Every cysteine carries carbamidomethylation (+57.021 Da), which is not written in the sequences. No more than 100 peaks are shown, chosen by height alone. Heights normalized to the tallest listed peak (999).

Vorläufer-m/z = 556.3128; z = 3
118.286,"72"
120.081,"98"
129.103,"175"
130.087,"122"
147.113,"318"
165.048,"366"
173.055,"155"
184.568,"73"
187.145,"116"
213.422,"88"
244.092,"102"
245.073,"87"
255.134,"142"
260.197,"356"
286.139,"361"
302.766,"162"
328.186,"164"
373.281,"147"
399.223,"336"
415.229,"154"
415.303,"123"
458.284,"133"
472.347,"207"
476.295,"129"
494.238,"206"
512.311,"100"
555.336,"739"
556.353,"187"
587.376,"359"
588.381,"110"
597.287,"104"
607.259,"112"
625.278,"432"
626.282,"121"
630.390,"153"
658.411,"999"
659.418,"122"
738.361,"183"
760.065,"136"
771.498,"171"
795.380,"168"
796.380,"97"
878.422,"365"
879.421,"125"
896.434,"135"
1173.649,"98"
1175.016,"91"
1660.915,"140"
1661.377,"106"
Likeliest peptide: DGALHMIGTLADVLLK
Match probability: 0.99
Calculated monoisotopic mass: 1665.9124 Da
Cleavages seen: 13 of 15
Fragment assignments:
658.411 y6
625.278 b6
878.422 b9-H2O
286.139 int. ADV
587.376 y5
260.197 y2
399.223 int. LADV
147.113 y1
472.347 y4
494.238 b5
738.361 b7
129.103 y1-H2O
771.498 y7
795.380 b8
328.186 int. DVL
173.055 b2
373.281 y3
896.434 b9
879.421 b9-H2O isotope
659.418 y6 isotope
130.087 y1-NH3
626.282 b6 isotope
187.145 y3^2+
607.259 b6-H2O
588.381 y5 isotope
244.092 b3
796.380 b8 isotope

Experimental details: This sample is of Drosophila melanogaster origin. Experimental condition: material: flight muscle. Proteolysis: trypsin. Mass spectrometer: Q Exactive HF. Fragmentation method: HCD.